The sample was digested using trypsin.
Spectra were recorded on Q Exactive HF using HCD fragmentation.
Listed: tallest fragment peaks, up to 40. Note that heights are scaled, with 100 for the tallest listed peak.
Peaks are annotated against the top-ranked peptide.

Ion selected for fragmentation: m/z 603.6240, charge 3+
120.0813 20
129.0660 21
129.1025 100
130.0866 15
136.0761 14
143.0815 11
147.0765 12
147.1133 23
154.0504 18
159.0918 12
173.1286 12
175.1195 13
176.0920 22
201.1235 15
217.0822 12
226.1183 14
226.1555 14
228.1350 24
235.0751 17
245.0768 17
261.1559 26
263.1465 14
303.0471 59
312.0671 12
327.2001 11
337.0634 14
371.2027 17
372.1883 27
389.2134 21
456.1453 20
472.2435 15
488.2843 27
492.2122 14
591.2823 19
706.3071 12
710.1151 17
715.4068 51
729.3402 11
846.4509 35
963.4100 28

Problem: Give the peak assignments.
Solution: 147.11 [y1 +K], 261.16 [y2 +N], 389.21 [y3 +Q], 488.28 [y4 +V], 715.41 [y6 +LN], 846.45 [y7 +M], 235.08 [b2 +SM[+15.9949]], 492.21 [b4 +KE], 591.28 [b5 +V], 706.31 [b6 +D], 963.41 [b8 +EQ], 129.10 [y1-H2O], 130.09 [y1-NH3], 371.20 [y3-H2O], 372.19 [y3-NH3], 327.20 [int(LNV)], 472.24 [int(KEVD)]

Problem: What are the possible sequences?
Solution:
  SM[+15.9949]KEVDEQMLNVQNK [0.99]

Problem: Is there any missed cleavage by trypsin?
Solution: No cut occurred after K3, so the count is 1.